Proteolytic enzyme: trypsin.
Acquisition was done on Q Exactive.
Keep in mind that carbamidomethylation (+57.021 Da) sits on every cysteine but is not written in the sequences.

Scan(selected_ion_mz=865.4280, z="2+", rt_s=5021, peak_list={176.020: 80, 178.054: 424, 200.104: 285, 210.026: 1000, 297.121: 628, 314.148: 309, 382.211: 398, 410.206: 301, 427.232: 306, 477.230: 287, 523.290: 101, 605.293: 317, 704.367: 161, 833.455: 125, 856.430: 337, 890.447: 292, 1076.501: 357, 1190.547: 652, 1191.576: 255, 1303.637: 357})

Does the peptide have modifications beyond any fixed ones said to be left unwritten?
No, nothing to report.

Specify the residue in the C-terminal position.
It is lysine (K).

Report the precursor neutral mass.
That works out to 1728.841 Da: (m/z − 1.00728) × 2.

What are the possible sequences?
QANLINGEWVQADSGK, 99%

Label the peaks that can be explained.
b2+ = 200.104, b3-NH3+ = 297.121, b3+ = 314.148, b4-NH3+ = 410.206, b4+ = 427.232, y5+ = 477.230, b5-NH3+ = 523.290, y6+ = 605.293, y7+ = 704.367, precursor-H2O++ = 856.430, y8+ = 890.447, y10+ = 1076.501, y11+ = 1190.547, y12+ = 1303.637

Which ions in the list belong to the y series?
y5, y6, y7, y8, y10, y11 and y12.

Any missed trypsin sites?
Missed sites: 0.